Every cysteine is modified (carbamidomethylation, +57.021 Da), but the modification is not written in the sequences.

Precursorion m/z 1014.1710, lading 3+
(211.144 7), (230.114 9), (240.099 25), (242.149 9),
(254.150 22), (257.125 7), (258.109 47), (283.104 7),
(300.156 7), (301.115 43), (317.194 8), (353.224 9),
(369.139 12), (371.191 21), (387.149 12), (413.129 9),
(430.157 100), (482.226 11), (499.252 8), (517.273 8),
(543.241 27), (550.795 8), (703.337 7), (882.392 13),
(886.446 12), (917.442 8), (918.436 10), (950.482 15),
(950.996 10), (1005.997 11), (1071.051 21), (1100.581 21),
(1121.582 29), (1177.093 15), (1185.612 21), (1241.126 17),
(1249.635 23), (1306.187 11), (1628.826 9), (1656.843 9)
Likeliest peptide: [+43.0058]-EQELQQTLQQEQSVLDQLRGEAEAAR (90%)
Formula: C124H206N40O49; Mass error: +1.8 ppm; Cleavages seen: 12 of 25; Species: Homo sapiens
Ions assigned:
(211.144 7) = ?, (230.114 9) = internal-QT, (240.099 25) = internal-QE-H2O, (242.149 9) = internal-LQ,
(254.150 22) = ?, (257.125 7) = internal-QQ, (258.109 47) = internal-QE, (283.104 7) = b2-H2O+,
(300.156 7) = ?, (301.115 43) = b2+, (317.194 8) = y3+, (353.224 9) = ?,
(369.139 12) = ?, (371.191 21) = internal-QEL, (387.149 12) = internal-GEAE, (413.129 9) = b3-NH3+,
(430.157 100) = b3+, (482.226 11) = ?, (499.252 8) = internal-QELQ, (517.273 8) = y5+,
(543.241 27) = b4+, (550.795 8) = y10++, (703.337 7) = y7+, (882.392 13) = b7-H2O+,
(886.446 12) = y16++, (917.442 8) = ?, (918.436 10) = ?, (950.482 15) = y17++,
(950.996 10) = ?, (1005.997 11) = y18-NH3++, (1071.051 21) = y19++, (1100.581 21) = y10+,
(1121.582 29) = y20++, (1177.093 15) = y21-NH3++, (1185.612 21) = y21++, (1241.126 17) = y22-NH3++,
(1249.635 23) = y22++, (1306.187 11) = y23++, (1628.826 9) = ?, (1656.843 9) = ?

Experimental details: The sample is from Homo sapiens. Recorded for this sample: material: cell line; strain: JHOS2. The proteins underwent trypsin digestion. The data were collected using HCD fragmentation.